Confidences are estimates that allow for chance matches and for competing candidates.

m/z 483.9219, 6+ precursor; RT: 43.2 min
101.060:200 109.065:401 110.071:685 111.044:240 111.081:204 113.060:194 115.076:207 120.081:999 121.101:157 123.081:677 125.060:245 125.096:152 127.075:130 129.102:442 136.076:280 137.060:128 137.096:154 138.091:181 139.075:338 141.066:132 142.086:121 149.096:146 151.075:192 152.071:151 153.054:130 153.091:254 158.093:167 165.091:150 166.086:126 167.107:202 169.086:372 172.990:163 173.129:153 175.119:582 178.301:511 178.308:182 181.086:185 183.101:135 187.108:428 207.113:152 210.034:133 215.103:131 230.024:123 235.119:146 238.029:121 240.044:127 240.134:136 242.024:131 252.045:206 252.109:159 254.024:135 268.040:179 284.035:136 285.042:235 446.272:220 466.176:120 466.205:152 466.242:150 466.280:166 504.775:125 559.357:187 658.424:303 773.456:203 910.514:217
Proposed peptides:
  LNHKEFSFIADVTNEKNHDVLATVR isolated at M+1 - 90%
Molecular formula: C128H201N37O40
Intensity explained: 26%
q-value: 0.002
Source protein: Tyrosinase copper-binding domain-containing protein (O3P69_015327, A0AAW0T6A2)
Location: 478-502
Taxon: Scylla paramamosain
Measured neutral mass: 2897.488 Da (M+1 peak)
Fragment assignments: [(110.071, "imm(H)"), (120.081, "imm(F)"), (158.093, "y1-NH3"), (175.119, "y1"), (183.101, "b3^2"), (446.272, "y4"), (466.205, "int. NHDV"), (559.357, "y5"), (658.424, "y6"), (773.456, "y7"), (910.514, "y8")]

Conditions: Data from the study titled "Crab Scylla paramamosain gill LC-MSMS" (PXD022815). The specimen is from Scylla paramamosain. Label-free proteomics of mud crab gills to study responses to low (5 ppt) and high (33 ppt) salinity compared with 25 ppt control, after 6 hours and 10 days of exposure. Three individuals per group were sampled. The sample was digested using trypsin. Spectra were acquired by HCD fragmentation; the instrument was Orbitrap Fusion Lumos.